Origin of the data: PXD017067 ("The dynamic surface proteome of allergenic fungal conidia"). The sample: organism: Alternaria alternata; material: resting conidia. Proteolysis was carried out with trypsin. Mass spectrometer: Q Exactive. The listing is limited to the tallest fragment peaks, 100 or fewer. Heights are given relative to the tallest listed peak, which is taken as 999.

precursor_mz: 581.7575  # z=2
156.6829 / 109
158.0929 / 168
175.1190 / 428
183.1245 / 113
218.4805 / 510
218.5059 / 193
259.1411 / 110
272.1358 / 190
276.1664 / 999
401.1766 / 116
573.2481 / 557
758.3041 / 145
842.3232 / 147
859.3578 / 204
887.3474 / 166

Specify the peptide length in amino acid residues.
Number of residues: 10.

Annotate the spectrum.
- y1-NH3, 158.0929
- y1, 175.1190
- y2-NH3, 259.1411
- b2, 272.1358
- y2, 276.1664
- b3, 401.1766
- precursor-NH3++, 573.2481
- b7, 758.3041
- a8, 859.3578
- b8, 887.3474

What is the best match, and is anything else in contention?
RDEEGNGETR (high)